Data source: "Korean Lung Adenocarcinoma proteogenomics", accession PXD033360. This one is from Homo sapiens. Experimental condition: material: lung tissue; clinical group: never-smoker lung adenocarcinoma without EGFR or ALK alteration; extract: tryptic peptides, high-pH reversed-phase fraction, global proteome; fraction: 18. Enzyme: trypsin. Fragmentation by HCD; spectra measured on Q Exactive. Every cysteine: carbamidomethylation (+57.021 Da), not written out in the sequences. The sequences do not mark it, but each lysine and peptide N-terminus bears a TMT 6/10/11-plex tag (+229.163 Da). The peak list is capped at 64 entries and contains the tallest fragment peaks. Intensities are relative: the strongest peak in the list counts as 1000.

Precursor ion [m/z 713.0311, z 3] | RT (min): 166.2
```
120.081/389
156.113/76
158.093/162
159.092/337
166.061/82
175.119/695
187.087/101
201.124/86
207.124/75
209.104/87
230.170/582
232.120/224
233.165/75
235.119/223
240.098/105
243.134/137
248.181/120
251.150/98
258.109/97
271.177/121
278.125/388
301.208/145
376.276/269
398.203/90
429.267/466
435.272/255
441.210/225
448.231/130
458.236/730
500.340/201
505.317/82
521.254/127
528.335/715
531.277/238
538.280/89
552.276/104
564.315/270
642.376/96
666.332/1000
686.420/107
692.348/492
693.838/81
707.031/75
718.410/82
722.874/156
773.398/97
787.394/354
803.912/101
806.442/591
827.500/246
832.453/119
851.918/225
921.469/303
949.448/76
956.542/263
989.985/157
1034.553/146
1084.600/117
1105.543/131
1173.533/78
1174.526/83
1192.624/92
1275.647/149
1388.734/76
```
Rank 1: WDRNGSGTLDLEEFLR, 0.99
Monoisotopic mass: 2136.0803 Da
Explained intensity: 46%
Cleavages seen: 9 of 15
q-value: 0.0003
From protein: Calcyphosin (CAPS, Q13938)
Position in protein: 155-170
Species: Homo sapiens
Order not fixed by the main ion series: W1-D2, R3-S6, G7-T8, F14-L15
Fragment ions:
```
120.081/389 immonium F
156.113/76 ?
158.093/162 y1-NH3
159.092/337 immonium W
166.061/82 ?
175.119/695 y1
187.087/101 ?
201.124/86 ?
207.124/75 ?
209.104/87 ?
230.170/582 tag ion
232.120/224 ?
233.165/75 ?
235.119/223 ?
240.098/105 ?
243.134/137 LE internal
248.181/120 ?
251.150/98 ?
258.109/97 ?
271.177/121 y2-NH3
278.125/388 ?
301.208/145 ?
376.276/269 ?
398.203/90 ?
429.267/466 ?
435.272/255 y3
441.210/225 ?
448.231/130 ?
458.236/730 ?
500.340/201 ?
505.317/82 ?
521.254/127 ?
528.335/715 ?
531.277/238 b2
538.280/89 ?
552.276/104 b8++
564.315/270 y4
642.376/96 ?
666.332/1000 b10++
686.420/107 ?
692.348/492 ?
693.838/81 ?
707.031/75 p-H2O+++
718.410/82 ?
722.874/156 b11++
773.398/97 ?
787.394/354 b12++
803.912/101 y14++
806.442/591 y6
827.500/246 ?
832.453/119 ?
851.918/225 b13++
921.469/303 y7
949.448/76 ?
956.542/263 ?
989.985/157 ?
1034.553/146 y8
1084.600/117 ?
1105.543/131 ?
1173.533/78 ?
1174.526/83 ?
1192.624/92 y10
1275.647/149 ?
1388.734/76 ?
```